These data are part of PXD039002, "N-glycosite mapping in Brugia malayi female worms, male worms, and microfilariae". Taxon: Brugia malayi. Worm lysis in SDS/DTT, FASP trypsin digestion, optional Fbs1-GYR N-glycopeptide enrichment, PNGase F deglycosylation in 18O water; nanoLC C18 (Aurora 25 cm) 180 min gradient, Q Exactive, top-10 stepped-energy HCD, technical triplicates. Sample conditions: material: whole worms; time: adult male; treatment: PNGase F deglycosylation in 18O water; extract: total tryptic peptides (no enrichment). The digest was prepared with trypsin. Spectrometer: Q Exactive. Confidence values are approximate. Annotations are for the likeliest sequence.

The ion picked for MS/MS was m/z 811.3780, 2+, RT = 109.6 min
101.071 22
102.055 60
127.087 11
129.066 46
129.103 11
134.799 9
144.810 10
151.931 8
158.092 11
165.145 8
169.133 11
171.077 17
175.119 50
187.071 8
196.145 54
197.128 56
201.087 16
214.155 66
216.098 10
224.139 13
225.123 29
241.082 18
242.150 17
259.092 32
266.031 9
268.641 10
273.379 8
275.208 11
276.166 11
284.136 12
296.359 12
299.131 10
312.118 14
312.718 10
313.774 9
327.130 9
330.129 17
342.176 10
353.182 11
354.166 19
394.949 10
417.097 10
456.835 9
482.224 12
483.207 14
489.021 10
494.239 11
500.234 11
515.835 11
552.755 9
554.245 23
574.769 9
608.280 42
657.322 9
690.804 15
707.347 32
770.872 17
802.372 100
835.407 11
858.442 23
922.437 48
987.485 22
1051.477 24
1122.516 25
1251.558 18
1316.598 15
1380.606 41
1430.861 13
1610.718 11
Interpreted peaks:
- 175.119: y1 +R
- 276.166: y2 +T
- 494.239: y4 +AM(+15.99)
- 608.280: y5 +N
- 707.347: y6 +V
- 835.407: y7 +Q
- 922.437: y8 +S
- 1051.477: y9 +E
- 1122.516: y10 +A
- 1251.558: y11 +E
- 1380.606: y12 +E
- 690.804: y12 2+
- 242.150: b2 +QI
- 500.234: b4 +EE
- 158.092: y1-NH3
- 858.442: y8-CH4SO
- 987.485: y9-CH4SO
- 552.755: y10-H2O 2+
- 1316.598: y12-CH4SO
- 224.139: b2-H2O
- 225.123: b2-NH3
- 353.182: b3-H2O
- 354.166: b3-NH3
- 482.224: b4-H2O
- 483.207: b4-NH3
- 554.245: b5-NH3
- 101.071: a1
- 214.155: a2
- 802.372: precursor-H2O 2+
- 201.087: EA internal
- 216.098: SQ internal
- 241.082: EE-H2O internal
- 259.092: EE internal
- 312.118: EEA-H2O internal
- 330.129: EEA internal
- 342.176: QVN internal
- 102.055: E immonium
Proposed peptides:
- QIEEAESQVNAM(+15.99)TR (99%)
Modified residues: oxidation on M12
Calculated monoisotopic mass: 1620.7413 Da
Precursor error: +0.1 ppm
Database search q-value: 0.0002
Neutral mass: 1620.741 Da
Residues the ladder does not order: Q1-I2, A11-M12